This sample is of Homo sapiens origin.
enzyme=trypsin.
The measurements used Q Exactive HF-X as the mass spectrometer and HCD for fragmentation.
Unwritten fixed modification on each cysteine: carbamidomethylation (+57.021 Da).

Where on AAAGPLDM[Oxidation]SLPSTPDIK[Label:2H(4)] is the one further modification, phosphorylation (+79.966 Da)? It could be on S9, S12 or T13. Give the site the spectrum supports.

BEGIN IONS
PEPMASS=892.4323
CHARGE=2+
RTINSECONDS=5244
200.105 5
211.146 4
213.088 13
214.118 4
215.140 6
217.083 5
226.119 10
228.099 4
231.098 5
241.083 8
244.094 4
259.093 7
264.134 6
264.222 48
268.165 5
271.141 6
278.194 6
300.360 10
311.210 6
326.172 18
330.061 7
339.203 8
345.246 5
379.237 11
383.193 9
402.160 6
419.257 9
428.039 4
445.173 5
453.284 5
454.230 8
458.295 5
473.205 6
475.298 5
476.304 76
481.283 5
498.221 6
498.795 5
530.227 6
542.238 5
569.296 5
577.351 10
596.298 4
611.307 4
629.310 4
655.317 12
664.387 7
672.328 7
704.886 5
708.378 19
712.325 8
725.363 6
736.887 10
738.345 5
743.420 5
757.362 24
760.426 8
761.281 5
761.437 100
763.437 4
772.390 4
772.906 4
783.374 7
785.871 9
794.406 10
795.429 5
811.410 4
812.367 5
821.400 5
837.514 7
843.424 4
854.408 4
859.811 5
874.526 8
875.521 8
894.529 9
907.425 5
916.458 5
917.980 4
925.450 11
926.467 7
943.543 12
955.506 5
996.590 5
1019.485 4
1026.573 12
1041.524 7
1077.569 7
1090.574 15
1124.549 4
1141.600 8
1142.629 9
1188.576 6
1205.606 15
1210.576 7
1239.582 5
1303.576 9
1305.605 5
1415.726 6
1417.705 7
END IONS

Supporting ion data: y6 at 664.387, y7 at 761.437 and y8 at 874.526. Fit: S9, not S12. What is seen for y5 at 577.351, y7 at 761.437 and y8 at 874.526 fits S9 and does not fit T13. The modification sits at S9, so the peptide is AAAGPLDM[Oxidation]S[Phospho]LPSTPDIK[Label:2H(4)].

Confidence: secure
Fragment matches: [(200.105, "int(AAG)"), (211.146, "int(PL)"), (213.088, "int(PD)"), (214.118, "b3"), (226.119, "int(AGP)"), (264.222, "y2"), (268.165, "int(GPL)"), (271.141, "b4"), (326.172, "int(PLD)"), (339.203, "int(AGPL)"), (383.193, "int(GPLD)"), (453.284, "a6"), (458.295, "y4-H2O"), (473.205, "int(PLDM[Oxidation])"), (476.304, "y4"), (481.283, "b6"), (498.221, "int(PSTPD)"), (577.351, "y5"), (596.298, "b7"), (611.307, "int(PSTPDI)"), (664.387, "y6"), (708.378, "y13-H3PO4^2+"), (725.363, "y13-CH4SO^2+"), (736.887, "y14-H3PO4^2+"), (743.420, "y7-H2O"), (757.362, "y13^2+"), (761.437, "y7"), (772.390, "y15-H3PO4^2+"), (785.871, "y14^2+"), (812.367, "b9-H3PO4"), (821.400, "y15^2+"), (843.424, "p-H3PO4^2+"), (874.526, "y8"), (925.450, "b10-H3PO4"), (943.543, "y9-H3PO4"), (1041.524, "y9"), (1090.574, "y10-H3PO4"), (1188.576, "y10"), (1205.606, "y11-H3PO4"), (1210.576, "b13-H3PO4"), (1239.582, "y11-CH4SO"), (1303.576, "y11"), (1415.726, "y13-H3PO4")]